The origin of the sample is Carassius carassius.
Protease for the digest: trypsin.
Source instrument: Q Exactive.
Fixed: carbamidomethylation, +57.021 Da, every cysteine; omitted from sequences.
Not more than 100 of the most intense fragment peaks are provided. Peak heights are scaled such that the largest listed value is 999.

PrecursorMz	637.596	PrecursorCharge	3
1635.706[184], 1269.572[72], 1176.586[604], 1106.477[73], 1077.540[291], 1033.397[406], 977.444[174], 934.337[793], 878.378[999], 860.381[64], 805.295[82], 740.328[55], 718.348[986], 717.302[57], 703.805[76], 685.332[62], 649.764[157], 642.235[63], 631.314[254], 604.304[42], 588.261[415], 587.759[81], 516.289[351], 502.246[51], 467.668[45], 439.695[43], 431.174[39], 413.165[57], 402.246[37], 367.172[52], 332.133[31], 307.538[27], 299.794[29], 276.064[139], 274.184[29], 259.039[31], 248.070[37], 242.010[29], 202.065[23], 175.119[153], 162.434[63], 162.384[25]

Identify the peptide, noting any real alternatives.
DCTQHYEVCSDNQVR (very high, 99%)

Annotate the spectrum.
y1 (175.119); a2 (248.070); y2 (274.184); b2 (276.064); internal TQH (367.172); y3 (402.246); y7-NH3²⁺ (431.174); y7²⁺ (439.695); b7²⁺ (467.668); y4 (516.289); y5 (631.314); b5 (642.235); y11²⁺ (703.805); y6 (718.348); b6 (805.295); y7-H2O (860.381); y7 (878.378); b7 (934.337); y8 (977.444); b8 (1033.397); y9 (1106.477); y10 (1269.572); y13 (1635.706)

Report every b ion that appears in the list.
b2, b5, b6, b7 and b8.

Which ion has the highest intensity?
m/z 878.378: y7, the last 7 residues (CSDNQVR), charge 1+.

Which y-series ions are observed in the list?
y1, y2, y3, y4, y5, y6, y7, y8, y9, y10, y11 and y13.

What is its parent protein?
Thioredoxin domain-containing protein 5 (LOC113066120, A0A6P6MA42, Carassius auratus), residues 249 to 263; it is shared, with other genes numbering 1.